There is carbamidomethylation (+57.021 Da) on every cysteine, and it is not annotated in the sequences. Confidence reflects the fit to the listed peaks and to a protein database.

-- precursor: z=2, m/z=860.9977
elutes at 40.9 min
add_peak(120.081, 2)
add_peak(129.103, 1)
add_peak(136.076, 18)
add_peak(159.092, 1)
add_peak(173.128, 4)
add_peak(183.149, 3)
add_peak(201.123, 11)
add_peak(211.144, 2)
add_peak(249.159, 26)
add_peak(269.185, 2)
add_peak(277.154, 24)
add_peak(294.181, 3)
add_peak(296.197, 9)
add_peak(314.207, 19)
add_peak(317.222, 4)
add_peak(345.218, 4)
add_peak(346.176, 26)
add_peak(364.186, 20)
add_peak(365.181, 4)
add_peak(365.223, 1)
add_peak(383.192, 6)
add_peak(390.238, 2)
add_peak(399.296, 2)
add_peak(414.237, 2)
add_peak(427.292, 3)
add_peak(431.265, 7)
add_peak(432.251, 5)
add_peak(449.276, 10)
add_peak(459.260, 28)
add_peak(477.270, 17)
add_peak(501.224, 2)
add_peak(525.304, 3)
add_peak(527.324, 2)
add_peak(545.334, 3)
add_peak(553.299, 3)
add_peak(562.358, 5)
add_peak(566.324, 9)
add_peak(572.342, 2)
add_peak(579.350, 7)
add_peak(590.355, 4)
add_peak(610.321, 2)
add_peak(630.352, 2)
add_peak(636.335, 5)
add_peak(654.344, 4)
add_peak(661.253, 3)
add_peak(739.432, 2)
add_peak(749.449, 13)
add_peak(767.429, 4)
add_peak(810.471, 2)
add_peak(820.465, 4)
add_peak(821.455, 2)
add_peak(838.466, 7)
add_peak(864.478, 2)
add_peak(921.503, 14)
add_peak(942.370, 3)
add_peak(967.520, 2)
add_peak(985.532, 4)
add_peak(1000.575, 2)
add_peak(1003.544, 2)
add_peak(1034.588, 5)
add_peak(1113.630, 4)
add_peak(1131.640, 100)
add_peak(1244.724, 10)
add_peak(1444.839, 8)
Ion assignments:
- y2 +FK, 294.18
- y5 +TLA, 579.35
- y7 +GL, 749.45
- y8 +D, 864.48
- y9 +G, 921.50
- y10 +L, 1034.59
- y11 +P, 1131.64
- y11^2, 566.32
- y12 +L, 1244.72
- y14 +SL, 1444.84
- b2 +YI, 277.15
- b3 +S, 364.19
- b4 +L, 477.27
- b5 +L, 590.36
- y1-H2O, 129.10
- y11-H2O, 1113.63
- b3-H2O, 346.18
- b4-H2O, 459.26
- b5-H2O, 572.34
- a2, 249.16
- a4, 449.28
- a5, 562.36
- int(IS-CO), 173.13
- int(LP-CO), 183.15
- int(IS), 201.12
- int(LP), 211.14
- int(ISL-H2O), 296.20
- int(ISL), 314.21
- int(PLGD), 383.19
- int(ISLL), 427.29
- int(PLGDGL), 553.30
- imm(F), 120.08
- imm(Y), 136.08
Match: YISLLPLGDGLTLAFK
How sure: 0.99
Competing matches: -
Modifications: none; Molecular formula: C83H133N17O22; Error: -0.2 ppm; Protein: Catechol O-methyltransferase domain-containing protein 1 (COMTD1, Q86VU5)

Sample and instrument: This sample is of Homo sapiens origin. The sample: run type: fraction series; strain: Hep3B; material: cells; health: hepatocellular carcinoma; method: Q Exactive, data-dependent LC-MS/MS; fraction: fraction 21. Ions fragmented via HCD.